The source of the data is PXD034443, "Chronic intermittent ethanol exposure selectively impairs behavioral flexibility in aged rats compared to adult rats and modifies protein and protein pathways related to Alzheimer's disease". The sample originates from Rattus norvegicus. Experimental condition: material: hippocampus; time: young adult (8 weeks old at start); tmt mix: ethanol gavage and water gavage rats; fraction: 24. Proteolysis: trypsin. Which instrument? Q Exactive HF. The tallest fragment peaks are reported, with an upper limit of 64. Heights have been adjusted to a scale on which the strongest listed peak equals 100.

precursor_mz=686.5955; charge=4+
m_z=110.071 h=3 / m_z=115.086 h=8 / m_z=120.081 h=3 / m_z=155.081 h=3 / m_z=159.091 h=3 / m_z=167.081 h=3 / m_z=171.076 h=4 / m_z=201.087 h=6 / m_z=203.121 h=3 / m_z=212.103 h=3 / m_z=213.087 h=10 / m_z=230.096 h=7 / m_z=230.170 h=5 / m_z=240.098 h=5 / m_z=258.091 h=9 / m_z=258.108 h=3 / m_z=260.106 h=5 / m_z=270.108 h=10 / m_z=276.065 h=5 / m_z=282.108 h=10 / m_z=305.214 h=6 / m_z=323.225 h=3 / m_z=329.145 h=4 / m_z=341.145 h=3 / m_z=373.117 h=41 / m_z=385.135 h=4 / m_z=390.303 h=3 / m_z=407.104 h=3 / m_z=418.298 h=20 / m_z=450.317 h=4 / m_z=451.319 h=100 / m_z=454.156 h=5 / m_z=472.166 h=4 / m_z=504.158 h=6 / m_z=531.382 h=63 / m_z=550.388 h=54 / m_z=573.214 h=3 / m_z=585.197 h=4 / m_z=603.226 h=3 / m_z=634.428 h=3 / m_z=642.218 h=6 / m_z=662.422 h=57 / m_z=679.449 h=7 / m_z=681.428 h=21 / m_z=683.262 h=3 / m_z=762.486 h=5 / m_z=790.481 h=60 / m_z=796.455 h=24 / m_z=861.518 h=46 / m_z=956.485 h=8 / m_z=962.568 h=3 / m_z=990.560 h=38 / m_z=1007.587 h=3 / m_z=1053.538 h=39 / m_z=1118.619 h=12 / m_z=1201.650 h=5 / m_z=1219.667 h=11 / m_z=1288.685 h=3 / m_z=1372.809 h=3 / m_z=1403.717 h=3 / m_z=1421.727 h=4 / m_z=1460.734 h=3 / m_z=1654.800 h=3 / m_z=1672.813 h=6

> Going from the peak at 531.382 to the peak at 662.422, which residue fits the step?
Difference 131.040, in line with methionine (M) (residue mass 131.040).

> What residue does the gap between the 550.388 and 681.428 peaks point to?
Gap 131.040: methionine (M), residue mass 131.040.

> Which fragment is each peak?
y1 451.32
y2 550.39
y3 681.43
y4 796.46
y5 956.49
y6 1053.54
b1 418.30
b2 531.38
b3 662.42
b4 790.48
b5 861.52
b6 990.56
b7 1118.62
b8 1219.67
b10 1421.73
b8-H2O 1201.65
b9-H2O 1288.69
b10-H2O 1403.72
b11-H2O 1460.73
b13-H2O 1672.81
a1 390.30
a3 634.43
a4 762.49
a6 962.57
internal GP 155.08
internal AE 201.09
internal PD 213.09
internal PC[Carbamidomethyl]-CO 230.10
internal EQ-H2O 240.10
internal PC[Carbamidomethyl] 258.09
internal EQ 258.11
internal MQ 260.11
internal DGP 270.11
internal C[Carbamidomethyl]D 276.07
internal QAE 329.15
internal DPC[Carbamidomethyl] 373.12
internal DGPD 385.14
internal C[Carbamidomethyl]DM 407.10
internal PC[Carbamidomethyl]DM 504.16
internal PDPC[Carbamidomethyl]D 585.20
internal PC[Carbamidomethyl]DMV 603.23
tag ion 305.21

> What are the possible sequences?
* [TMTpro]-LLMQAEQTSDGPDPC[Carbamidomethyl]DMVK[TMTpro] [0.99]

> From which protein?
Voltage-dependent calcium channel subunit alpha-2/delta-1 (Cacna2d1, P54290), residues 1018 to 1036.

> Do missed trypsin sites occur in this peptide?
Missed sites: 0.

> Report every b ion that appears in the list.
b1, b2, b3, b4, b5, b6, b7, b8 and b10.

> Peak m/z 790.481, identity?
Assignment for m/z 790.481: b4, i.e. the first 4 residues (LLMQ), charge 1+.